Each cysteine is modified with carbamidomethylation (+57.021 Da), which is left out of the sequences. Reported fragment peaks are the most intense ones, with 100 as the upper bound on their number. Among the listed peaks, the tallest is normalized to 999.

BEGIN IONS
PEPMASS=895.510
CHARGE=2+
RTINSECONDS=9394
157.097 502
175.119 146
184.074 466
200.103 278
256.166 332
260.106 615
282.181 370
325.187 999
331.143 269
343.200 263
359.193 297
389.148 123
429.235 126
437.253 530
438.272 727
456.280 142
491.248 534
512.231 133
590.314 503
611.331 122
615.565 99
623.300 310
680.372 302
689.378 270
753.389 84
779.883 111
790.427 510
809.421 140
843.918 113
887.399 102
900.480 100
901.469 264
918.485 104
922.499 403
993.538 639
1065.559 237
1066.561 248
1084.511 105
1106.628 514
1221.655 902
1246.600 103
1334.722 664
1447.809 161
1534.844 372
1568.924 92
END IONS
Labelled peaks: 175.119 y1 +R | 437.253 y3 +YV | 680.372 y5 +KD | 809.421 y6 +E | 922.499 y7 +L | 993.538 y8 +A | 1106.628 y9 +L | 1221.655 y10 +D | 611.331 y10++ | 1334.722 y11 +L | 1447.809 y12 +L | 1534.844 y13 +S | 157.097 b1 +(+43.01)-L | 256.166 b2 +V | 343.200 b3 +S | 456.280 b4 +L | 325.187 b3-H2O | 438.272 b4-H2O | 429.235 internal-SLLD
Interpretation: (+43.01)-LVSLLDLALEKDYVR (0.90)
Modifications: carbamylation on the N-terminus | Theoretical neutral mass: 1788.9986 Da | Bond coverage: 12 of 14 | Source protein: Alpha-amylase (LOC100136478, A0ABM3EGJ1) | Residues: 178-192 | Protein's organism: Salmo salar | Neutral mass: 1789.005 Da | Residues the ladder does not order: K11-D12, Y13-V14

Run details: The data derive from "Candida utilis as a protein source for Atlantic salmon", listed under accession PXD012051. In terms of species, the sample is from Salmo salar. The sample: material: blood plasma. Cleavage enzyme: trypsin. Instrument = Q Exactive.